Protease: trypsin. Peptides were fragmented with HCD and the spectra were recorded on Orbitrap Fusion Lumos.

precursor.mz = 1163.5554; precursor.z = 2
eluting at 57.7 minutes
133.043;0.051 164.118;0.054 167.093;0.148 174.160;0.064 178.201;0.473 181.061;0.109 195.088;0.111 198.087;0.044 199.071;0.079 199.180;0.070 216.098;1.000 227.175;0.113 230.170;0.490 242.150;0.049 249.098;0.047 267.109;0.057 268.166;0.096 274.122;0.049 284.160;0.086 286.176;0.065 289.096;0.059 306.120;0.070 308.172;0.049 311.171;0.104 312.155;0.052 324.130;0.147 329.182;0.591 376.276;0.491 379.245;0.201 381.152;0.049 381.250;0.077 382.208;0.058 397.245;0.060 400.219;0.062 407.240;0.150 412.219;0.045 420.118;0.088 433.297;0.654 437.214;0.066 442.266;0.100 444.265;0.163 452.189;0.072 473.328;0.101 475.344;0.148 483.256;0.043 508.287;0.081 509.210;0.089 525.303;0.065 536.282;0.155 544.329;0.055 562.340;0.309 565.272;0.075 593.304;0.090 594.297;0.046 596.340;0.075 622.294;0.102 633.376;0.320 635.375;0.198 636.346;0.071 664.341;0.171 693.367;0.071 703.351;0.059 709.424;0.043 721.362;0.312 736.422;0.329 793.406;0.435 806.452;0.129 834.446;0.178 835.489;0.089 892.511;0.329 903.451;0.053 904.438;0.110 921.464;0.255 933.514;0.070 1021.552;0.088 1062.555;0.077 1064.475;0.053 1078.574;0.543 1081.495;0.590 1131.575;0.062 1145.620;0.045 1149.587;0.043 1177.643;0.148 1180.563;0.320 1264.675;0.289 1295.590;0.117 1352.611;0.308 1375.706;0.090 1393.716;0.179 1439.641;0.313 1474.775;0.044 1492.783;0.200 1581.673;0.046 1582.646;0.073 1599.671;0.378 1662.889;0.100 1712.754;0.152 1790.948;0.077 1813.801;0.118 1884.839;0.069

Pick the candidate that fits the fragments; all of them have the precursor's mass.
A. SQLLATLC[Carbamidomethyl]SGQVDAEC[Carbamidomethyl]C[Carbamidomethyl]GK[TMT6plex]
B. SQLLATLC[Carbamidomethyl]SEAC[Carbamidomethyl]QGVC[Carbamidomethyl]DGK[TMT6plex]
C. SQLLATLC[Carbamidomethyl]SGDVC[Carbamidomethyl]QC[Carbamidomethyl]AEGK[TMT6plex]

The answer is C, SQLLATLC[Carbamidomethyl]SGDVC[Carbamidomethyl]QC[Carbamidomethyl]AEGK[TMT6plex].

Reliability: confident
Interpreted peaks: 133.04 [C(cam) immonium] | 198.09 [b(2)-H2O] | 199.07 [b(2)-NH3] | 199.18 [int(LL-CO)] | 216.10 [b(2)] | 227.18 [int(LL)] | 230.17 [intact tag] | 242.15 [int(QL)] | 268.17 [int(LAT-H2O)] | 274.12 [int(LC[Carbamidomethyl])] | 286.18 [int(LAT)] | 289.10 [int(C[Carbamidomethyl]Q)] | 311.17 [b(3)-H2O] | 312.16 [b(3)-NH3] | 329.18 [b(3)] | 376.28 [y(1)] | 420.12 [int(C[Carbamidomethyl]SGD)] | 433.30 [y(2)] | 442.27 [b(4)] | 544.33 [y(3)-H2O] | 562.34 [y(3)] | 596.34 [b(6)-H2O] | 633.38 [y(4)] | 709.42 [b(7)-H2O] | 793.41 [y(5)] | 903.45 [y(6)-H2O] | 904.44 [y(6)-NH3] | 921.46 [y(6)] | 1064.48 [y(7)-NH3] | 1081.50 [y(7)] | 1180.56 [y(8)] | 1295.59 [y(9)] | 1352.61 [y(10)] | 1439.64 [y(11)] | 1581.67 [y(12)-H2O] | 1582.65 [y(12)-NH3] | 1599.67 [y(12)] | 1712.75 [y(13)] | 1813.80 [y(14)] | 1884.84 [y(15)]